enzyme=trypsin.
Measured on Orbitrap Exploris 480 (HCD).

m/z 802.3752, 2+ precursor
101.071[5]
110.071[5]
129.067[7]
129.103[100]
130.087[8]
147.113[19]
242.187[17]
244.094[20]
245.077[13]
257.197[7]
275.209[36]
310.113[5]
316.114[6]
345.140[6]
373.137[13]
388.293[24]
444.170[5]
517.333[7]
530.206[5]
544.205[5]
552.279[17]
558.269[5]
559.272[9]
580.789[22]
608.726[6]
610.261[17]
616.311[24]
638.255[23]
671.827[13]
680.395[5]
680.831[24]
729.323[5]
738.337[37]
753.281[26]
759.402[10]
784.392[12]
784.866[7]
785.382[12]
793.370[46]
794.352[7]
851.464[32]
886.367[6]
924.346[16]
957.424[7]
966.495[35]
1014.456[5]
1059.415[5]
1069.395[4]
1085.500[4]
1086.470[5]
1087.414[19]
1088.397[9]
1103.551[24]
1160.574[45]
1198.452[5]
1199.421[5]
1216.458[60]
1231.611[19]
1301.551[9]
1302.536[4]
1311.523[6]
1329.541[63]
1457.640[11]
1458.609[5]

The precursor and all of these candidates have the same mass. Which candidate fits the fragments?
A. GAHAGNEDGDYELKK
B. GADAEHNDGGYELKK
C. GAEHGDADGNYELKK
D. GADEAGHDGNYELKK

Best fit: D
Ion types: b and y; matched: 15 for A, 20 for B, 19 for C and 29 for D.

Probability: 99%
Fragment assignments:
101.071: a2
110.071: imm. H
129.067: b2
129.103: y1-H2O
130.087: y1-NH3
147.113: y1
242.187: internal-LK
244.094: b3
245.077: internal-DE
257.197: y2-H2O
275.209: y2
310.113: internal-GHD
316.114: internal-ADE
345.140: a4
373.137: b4
388.293: y3
444.170: b5
517.333: y4
544.205: b11^2
552.279: y9^2
580.789: y10^2
608.726: b12^2
610.261: a7
616.311: y11^2
638.255: b7
671.827: y12-H2O^2
680.395: y5
680.831: y12^2
729.323: b14^2
738.337: y13^2
753.281: b8
793.370: precursor-H2O^2
851.464: y7
924.346: b10
966.495: y8
1059.415: a11
1069.395: b11-H2O
1087.414: b11
1103.551: y9
1160.574: y10
1198.452: b12-H2O
1199.421: b12-NH3
1216.458: b12
1231.611: y11
1301.551: a13
1311.523: b13-H2O
1329.541: b13
1457.640: b14